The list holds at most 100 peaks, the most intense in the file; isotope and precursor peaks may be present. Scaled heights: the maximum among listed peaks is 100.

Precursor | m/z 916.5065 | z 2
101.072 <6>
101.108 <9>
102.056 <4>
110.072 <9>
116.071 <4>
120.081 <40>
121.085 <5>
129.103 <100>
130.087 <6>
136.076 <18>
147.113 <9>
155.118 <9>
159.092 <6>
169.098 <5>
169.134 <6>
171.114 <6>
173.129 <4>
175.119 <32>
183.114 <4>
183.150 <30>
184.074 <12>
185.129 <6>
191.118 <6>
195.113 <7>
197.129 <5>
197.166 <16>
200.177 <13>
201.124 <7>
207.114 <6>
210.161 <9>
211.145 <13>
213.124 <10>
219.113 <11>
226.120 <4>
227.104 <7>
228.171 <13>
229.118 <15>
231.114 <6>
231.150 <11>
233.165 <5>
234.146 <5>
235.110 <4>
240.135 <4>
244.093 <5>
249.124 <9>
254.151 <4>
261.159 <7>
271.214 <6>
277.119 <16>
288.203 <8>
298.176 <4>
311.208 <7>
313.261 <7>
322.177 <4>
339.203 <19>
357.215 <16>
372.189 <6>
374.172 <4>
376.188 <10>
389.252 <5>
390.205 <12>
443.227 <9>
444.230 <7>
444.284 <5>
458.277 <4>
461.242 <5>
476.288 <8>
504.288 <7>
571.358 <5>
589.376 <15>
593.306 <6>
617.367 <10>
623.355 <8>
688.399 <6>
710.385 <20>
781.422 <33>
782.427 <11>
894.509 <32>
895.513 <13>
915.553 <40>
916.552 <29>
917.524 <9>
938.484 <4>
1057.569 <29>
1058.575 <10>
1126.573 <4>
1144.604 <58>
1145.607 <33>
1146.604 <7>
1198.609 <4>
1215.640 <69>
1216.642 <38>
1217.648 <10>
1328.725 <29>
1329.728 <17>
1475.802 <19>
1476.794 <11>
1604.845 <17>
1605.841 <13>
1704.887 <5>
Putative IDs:
1. KVEFLASYLASSFTLR, high
Modifications: none | Calculated mass: 1830.9880 Da | Explained intensity: 64% | Backbone bonds with an ion: 13 of 15 | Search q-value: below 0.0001 | Organism: Neurospora crassa | Neutral mass: 1830.998 Da | Residues the ladder does not order: K1-V2, S12-F13
Matched peaks:
ion	m/z
y1+	175.119
y2+	288.203
y3+	389.252
y5+	623.355
y6+	710.385
y7+	781.422
y8+	894.509
y9+	1057.569
y10+	1144.604
y11+	1215.640
y12+	1328.725
y13+	1475.802
y14+	1604.845
b2+	228.171
b3+	357.215
b4+	504.288
b5+	617.367
b6+	688.399
y11-NH3+	1198.609
b2-H2O+	210.161
b2-NH3+	211.145
b3-H2O+	339.203
b8-NH3++	461.242
a1+	101.108
a2+	200.177
a4+	476.288
a5+	589.376
int(LA)	185.129
int(VE-CO)	201.124
int(SF-CO)	207.114
int(VE)	229.118
int(FT-H2O)	231.114
int(FL-CO)	233.165
int(SF)	235.110
int(FT)	249.124
int(FL)	261.159
int(EF)	277.119
int(VEF)	376.188
int(EFL)	390.205
imm. E	102.056
imm. F	120.081
imm. Y	136.076
imm. F M+1	121.085
y7+ M+1	782.427
y8+ M+1	895.513
y9+ M+1	1058.575
y10+ M+1	1145.607
y10+ M+2	1146.604
y11+ M+1	1216.642
y11+ M+2	1217.648
y12+ M+1	1329.728
y13+ M+1	1476.794
y14+ M+1	1605.841

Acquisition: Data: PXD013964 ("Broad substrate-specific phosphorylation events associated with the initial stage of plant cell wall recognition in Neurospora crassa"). In terms of species, the sample is from Neurospora crassa. Sample conditions: strain: FGSC 2489; genotype: wild type; medium: Vogel's salts, pre-grown on 2% sucrose; treatment: cellobiose; dose: 0.5%; time: 2 minute. Digest: trypsin. Instrument used: Q Exactive.